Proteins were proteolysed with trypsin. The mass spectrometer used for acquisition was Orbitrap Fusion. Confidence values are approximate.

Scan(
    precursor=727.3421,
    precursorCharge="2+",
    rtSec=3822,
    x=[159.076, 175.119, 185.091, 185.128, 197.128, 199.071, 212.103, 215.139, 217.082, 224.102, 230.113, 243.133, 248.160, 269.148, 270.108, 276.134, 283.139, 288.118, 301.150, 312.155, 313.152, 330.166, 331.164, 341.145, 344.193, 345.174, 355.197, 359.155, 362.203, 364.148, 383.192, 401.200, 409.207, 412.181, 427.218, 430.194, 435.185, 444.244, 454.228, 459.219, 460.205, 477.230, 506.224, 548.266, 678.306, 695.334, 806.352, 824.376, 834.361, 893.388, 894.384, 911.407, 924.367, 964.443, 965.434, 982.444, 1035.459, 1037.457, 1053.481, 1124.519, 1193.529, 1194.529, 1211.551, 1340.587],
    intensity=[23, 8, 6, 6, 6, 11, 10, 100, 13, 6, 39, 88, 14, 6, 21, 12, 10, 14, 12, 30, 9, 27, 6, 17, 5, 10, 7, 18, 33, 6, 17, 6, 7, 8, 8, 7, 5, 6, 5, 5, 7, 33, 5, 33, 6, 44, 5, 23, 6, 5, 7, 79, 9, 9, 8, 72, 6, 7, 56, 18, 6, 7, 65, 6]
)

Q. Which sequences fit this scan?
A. LESAAASEFADNTK (confidence 0.99)

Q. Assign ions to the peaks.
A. [(248.160, "y2"), (362.203, "y3"), (477.230, "y4"), (548.266, "y5"), (695.334, "y6"), (824.376, "y7"), (911.407, "y8"), (982.444, "y9"), (1053.481, "y10"), (1124.519, "y11"), (1211.551, "y12"), (1340.587, "y13"), (243.133, "b2"), (330.166, "b3"), (401.200, "b4"), (344.193, "y3-H2O"), (345.174, "y3-NH3"), (459.219, "y4-H2O"), (460.205, "y4-NH3"), (678.306, "y6-NH3"), (894.384, "y8-NH3"), (964.443, "y9-H2O"), (1194.529, "y12-NH3"), (312.155, "b3-H2O"), (383.192, "b4-H2O"), (454.228, "b5-H2O"), (215.139, "a2"), (159.076, "int SA"), (199.071, "int ES-H2O"), (212.103, "int SAA-H2O"), (217.082, "int ES"), (230.113, "int SAA"), (270.108, "int ESA-H2O"), (288.118, "int ESA"), (301.150, "int SAAA"), (359.155, "int ESAA"), (364.148, "int SEF"), (435.185, "int ASEF")]

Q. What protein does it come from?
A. 2-polyprenylphenol 6-hydroxylase (ubiB, Q5LWU1, Ruegeria pomeroyi), residues 210 to 223.

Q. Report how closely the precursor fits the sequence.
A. We calculate m/z 727.3439, so the error is -2.5 ppm.